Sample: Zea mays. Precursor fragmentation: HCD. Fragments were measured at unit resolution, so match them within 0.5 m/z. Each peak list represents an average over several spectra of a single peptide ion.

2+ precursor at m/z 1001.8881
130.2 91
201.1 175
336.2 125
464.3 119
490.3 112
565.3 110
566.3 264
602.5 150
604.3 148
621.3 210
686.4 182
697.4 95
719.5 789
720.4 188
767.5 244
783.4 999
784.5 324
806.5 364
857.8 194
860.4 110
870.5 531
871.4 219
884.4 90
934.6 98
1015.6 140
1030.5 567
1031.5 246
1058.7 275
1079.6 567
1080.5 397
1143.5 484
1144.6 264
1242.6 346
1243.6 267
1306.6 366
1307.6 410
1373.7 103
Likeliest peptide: MGFDDMYLC(+57.02)SPGGM(+15.99)YDK [0.99]
Monoisotopic mass: 2001.7617 Da
Identified fragments: y1-NH3 (130.2) | b3 (336.2) | b5 (566.3) | y6 (686.4) | b6 (697.4) | y12^2 (719.5) | y7 (783.4) | y7 M+1 (784.5) | b7 (860.4) | y8 (870.5) | y8 M+1 (871.4) | y9 (1030.5) | y9 M+1 (1031.5) | y10 (1143.5) | y10 M+1 (1144.6) | y11 (1306.6)